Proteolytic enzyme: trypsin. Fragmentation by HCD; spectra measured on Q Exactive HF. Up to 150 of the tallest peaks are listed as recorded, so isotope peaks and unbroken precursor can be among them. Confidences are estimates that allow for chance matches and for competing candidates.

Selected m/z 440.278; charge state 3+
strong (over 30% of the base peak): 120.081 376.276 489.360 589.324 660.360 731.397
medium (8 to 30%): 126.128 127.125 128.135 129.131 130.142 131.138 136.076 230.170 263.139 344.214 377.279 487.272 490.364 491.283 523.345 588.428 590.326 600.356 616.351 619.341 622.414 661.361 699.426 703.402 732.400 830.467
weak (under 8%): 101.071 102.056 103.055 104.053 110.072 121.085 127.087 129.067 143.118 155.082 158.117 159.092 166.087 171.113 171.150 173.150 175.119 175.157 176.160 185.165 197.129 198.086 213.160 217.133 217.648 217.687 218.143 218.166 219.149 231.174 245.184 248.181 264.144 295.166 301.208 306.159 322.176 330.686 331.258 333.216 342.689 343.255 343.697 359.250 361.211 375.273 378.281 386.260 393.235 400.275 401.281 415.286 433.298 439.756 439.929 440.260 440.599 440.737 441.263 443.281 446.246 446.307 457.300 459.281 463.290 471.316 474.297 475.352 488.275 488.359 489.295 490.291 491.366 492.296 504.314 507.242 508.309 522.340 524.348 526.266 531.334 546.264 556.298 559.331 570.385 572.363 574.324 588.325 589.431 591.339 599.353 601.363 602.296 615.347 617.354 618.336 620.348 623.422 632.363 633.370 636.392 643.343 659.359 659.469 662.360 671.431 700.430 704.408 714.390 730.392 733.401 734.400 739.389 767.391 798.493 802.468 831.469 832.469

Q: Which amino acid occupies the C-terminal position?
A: K, that is, lysine.

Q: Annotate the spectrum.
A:
ion	m/z
immonium M	104.053
reporter ion	126.128
reporter ion	127.125
reporter ion	128.135
reporter ion	129.131
reporter ion	130.142
reporter ion	131.138
AV-CO internal	143.118
AV internal	171.113
VI-CO internal	185.165
VI internal	213.160
intact tag	230.170
intact tag+i	231.174
y2(2+)	245.184
a1	333.216
y1-NH3	359.250
b1	361.211
y1	376.276
y1+i	377.279
y1+2i	378.281
b2	474.297
y2	489.360
y2+i	490.364
y2+2i	491.366
y3	588.428
b3	589.324
y3+i	589.431
b3+i	590.326
a4	632.363
a4+i	633.370
y4	659.469
b4	660.360
b4+i	661.361
b4+2i	662.360
a5	703.402
a5+i	704.408
b5	731.397
b5+i	732.400
b5+2i	733.401
b5+3i	734.400
a6	802.468
b6	830.467
b6+i	831.469
b6+2i	832.469

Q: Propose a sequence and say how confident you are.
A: (+229.16)-MLDAAVIK(+229.16)
Confidence in the match: almost certain, 99%

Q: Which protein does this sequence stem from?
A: Arsenite-resistance protein 2 (Srrt, A0A8I6AM26), residues 249 to 256 (not unique: other genes encoding it, 1).

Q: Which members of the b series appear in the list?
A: b1, b2, b3, b4, b5 and b6.

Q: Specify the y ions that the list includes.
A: y1, y2, y3 and y4.